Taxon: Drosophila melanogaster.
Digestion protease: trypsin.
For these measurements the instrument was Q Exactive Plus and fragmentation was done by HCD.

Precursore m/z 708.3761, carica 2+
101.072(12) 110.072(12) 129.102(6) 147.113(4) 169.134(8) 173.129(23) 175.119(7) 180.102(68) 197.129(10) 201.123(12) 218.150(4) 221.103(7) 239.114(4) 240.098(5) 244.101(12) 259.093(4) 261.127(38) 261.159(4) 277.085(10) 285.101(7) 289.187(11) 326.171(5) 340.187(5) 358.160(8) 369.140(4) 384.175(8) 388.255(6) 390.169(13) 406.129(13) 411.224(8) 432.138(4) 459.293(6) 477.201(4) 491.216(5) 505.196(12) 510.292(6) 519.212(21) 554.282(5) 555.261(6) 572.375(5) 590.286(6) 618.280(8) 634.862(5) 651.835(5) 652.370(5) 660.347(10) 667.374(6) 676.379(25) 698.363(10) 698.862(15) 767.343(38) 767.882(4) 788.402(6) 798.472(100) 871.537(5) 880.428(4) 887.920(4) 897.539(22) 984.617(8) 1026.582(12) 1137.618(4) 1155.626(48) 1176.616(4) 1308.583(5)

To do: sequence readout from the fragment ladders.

For precursor m/z 708.3761 and charge 2+: neutral mass 1414.738 Da.

y series read C-terminus first; origin at water plus a proton (19.018):
y1 147.113: +128.095 = K
y2 218.150: +71.037 = A
y3 289.187: +71.037 = A
y4 388.255: +99.068 = V
y5 459.293: +71.038 = A
y6 572.375: +113.082 = L/I
y8 798.472: +226.097 = a mass that would fit E + P
y9 897.539: +99.067 = V
y10 1026.582: +129.043 = E
y11 1155.626: +129.044 = E
Subtracting the last y ion from MH+: 260.12 = a mass that would fit L/I + M(+15.99), or P + Y

b ions: N-terminus first, starting mass one proton (1.007):
b2 261.127: +260.120 = a mass that would fit L/I + M(+15.99), or P + Y
b3 390.169: +129.042 = E
b4 519.212: +129.043 = E
b5 618.280: +99.068 = V

That gives [260.120]EEV[226.097]LAVAAK; these steps do not settle the rest. Mass does not tell L from I, so L stands for either.

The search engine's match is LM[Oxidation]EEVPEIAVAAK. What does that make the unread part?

- LM[Oxidation]: calculated 260.119, observed 260.120
- PE: calculated 226.095, observed 226.097
Calculated mass 1414.738 Da; observed 1414.738 Da.

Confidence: 99%
Peak labels: 147.113 = y1 +K; 218.150 = y2 +A; 289.187 = y3 +A; 388.255 = y4 +V; 459.293 = y5 +A; 572.375 = y6 +I; 798.472 = y8 +PE; 897.539 = y9 +V; 1026.582 = y10 +E; 1155.626 = y11 +E; 651.835 = y12^2 +M[Oxidation]; 261.127 = b2 +LM[Oxidation]; 390.169 = b3 +E; 519.212 = b4 +E; 618.280 = b5 +V; 129.102 = y1-H2O; 201.123 = y2-NH3; 1137.618 = y11-H2O; 197.129 = b2-CH4SO; 326.171 = b3-CH4SO; 554.282 = b5-CH4SO; 491.216 = a4; 590.286 = a5; 676.379 = prec-CH4SO^2; 259.093 = int(EE); 277.085 = int(M[Oxidation]E); 340.187 = int(PEI); 358.160 = int(EEV); 406.129 = int(M[Oxidation]EE); 411.224 = int(PEIA); 505.196 = int(M[Oxidation]EEV); 510.292 = int(PEIAV)